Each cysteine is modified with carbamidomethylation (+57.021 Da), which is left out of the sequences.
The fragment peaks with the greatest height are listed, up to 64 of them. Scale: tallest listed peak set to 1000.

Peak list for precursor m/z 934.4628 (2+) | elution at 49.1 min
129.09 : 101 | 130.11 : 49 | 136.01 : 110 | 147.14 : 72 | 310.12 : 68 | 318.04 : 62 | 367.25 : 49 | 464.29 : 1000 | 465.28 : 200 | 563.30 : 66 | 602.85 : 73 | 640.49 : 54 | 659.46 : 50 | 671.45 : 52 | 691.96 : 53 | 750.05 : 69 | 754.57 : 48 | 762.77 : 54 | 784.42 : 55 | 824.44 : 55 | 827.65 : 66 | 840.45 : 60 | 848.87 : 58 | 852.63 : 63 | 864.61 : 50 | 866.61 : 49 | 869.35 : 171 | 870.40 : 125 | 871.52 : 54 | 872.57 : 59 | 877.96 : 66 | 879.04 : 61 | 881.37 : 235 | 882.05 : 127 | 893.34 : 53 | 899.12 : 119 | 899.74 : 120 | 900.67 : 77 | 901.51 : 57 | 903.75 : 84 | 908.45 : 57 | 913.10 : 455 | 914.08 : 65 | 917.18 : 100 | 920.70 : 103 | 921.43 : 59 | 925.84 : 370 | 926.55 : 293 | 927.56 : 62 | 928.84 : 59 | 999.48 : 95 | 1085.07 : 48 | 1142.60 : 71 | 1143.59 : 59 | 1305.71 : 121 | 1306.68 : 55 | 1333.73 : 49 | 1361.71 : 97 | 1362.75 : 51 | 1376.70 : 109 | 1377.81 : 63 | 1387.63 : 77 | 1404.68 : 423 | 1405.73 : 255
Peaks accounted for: y1 +K = 147.14 | y3 +GY = 367.25 | y4 +P = 464.29 | y5 +V = 563.30 | y8 +SGY = 870.40 | y9 +E = 999.48 | y15++ = 848.87 | b8 = 869.35 | b11 +ESG = 1142.60 | b12 +Y = 1305.71 | b13 +V = 1404.68 | y1-H2O = 129.09 | b13-NH3 = 1387.63 | a13 = 1376.70 | precursor-H2O++ = 925.84 | imm Y = 136.01 | y4 isotope = 465.28 | y8 isotope = 871.52 | b11 isotope = 1143.59 | b12 isotope = 1306.68 | b13 isotope = 1405.73
Top hit: (+43.01)-AGRVDLVDESGYVPGYK
Certainty: 50%

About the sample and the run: Derived from Mus musculus. Digestion protease: trypsin. How were the spectra acquired? On Orbitrap Fusion ETD, using HCD. Fragment masses are of low resolution, good to about 0.5 m/z.